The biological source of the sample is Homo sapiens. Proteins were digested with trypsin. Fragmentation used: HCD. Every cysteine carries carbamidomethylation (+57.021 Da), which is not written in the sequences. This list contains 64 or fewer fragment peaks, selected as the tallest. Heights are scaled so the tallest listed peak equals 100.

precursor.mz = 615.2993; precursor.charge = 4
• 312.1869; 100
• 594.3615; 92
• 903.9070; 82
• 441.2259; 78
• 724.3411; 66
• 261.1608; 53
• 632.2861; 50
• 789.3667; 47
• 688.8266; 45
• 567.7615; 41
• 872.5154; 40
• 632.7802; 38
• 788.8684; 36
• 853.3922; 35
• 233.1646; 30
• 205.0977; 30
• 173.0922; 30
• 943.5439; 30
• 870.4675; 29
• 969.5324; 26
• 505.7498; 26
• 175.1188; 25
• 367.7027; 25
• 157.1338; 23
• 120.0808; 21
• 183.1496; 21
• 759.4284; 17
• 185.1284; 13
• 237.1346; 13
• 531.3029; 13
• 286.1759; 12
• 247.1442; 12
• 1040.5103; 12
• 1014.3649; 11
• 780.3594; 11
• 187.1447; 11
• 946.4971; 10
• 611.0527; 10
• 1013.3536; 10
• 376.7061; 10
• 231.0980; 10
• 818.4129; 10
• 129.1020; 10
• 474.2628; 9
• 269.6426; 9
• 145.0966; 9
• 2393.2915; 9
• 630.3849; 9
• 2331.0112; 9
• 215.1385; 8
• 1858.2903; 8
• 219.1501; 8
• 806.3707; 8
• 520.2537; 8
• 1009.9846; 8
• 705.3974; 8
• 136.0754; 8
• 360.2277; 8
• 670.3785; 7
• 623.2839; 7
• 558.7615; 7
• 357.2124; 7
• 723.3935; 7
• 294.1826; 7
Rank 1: [Acetyl]-YVHPLTEEAIEEMERDGLER
Confidence in the match: high, 90%
Mods: acetylation on the N-terminus
Elemental formula: C105H164N28O38S
Bonds covered: 9 of 19
From protein: Ferrochelatase, mitochondrial (FECH, P22830)
Species: Homo sapiens
Neutral mass: 2457.168 Da
Order not fixed by the main ion series: Y1-L5, E12-D16, G17-E19
Marked peaks:
• 312.1869; 100 = ?
• 594.3615; 92 = ?
• 903.9070; 82 = y15^2
• 441.2259; 78 = ?
• 724.3411; 66 = y12^2
• 261.1608; 53 = ?
• 632.2861; 50 = y10^2
• 789.3667; 47 = y13^2 iso1
• 688.8266; 45 = y11^2
• 567.7615; 41 = y9^2
• 872.5154; 40 = ?
• 632.7802; 38 = ?
• 788.8684; 36 = y13^2
• 853.3922; 35 = y14^2
• 233.1646; 30 = ?
• 205.0977; 30 = ?
• 173.0922; 30 = ?
• 943.5439; 30 = ?
• 870.4675; 29 = ?
• 969.5324; 26 = ?
• 505.7498; 26 = ?
• 175.1188; 25 = y1
• 367.7027; 25 = ?
• 157.1338; 23 = ?
• 120.0808; 21 = ?
• 183.1496; 21 = ?
• 759.4284; 17 = ?
• 185.1284; 13 = ?
• 237.1346; 13 = ?
• 531.3029; 13 = ?
• 286.1759; 12 = ?
• 247.1442; 12 = ?
• 1040.5103; 12 = ?
• 1014.3649; 11 = ?
• 780.3594; 11 = y13-17^2
• 187.1447; 11 = ?
• 946.4971; 10 = ?
• 611.0527; 10 = ?
• 1013.3536; 10 = ?
• 376.7061; 10 = ?
• 231.0980; 10 = ?
• 818.4129; 10 = ?
• 129.1020; 10 = ?
• 474.2628; 9 = y4
• 269.6426; 9 = ?
• 145.0966; 9 = ?
• 2393.2915; 9 = ?
• 630.3849; 9 = ?
• 2331.0112; 9 = ?
• 215.1385; 8 = ?
• 1858.2903; 8 = ?
• 219.1501; 8 = ?
• 806.3707; 8 = ?
• 520.2537; 8 = ?
• 1009.9846; 8 = ?
• 705.3974; 8 = ?
• 136.0754; 8 = imm(Y)
• 360.2277; 8 = ?
• 670.3785; 7 = ?
• 623.2839; 7 = y10-18^2
• 558.7615; 7 = y9-18^2
• 357.2124; 7 = ?
• 723.3935; 7 = ?
• 294.1826; 7 = ?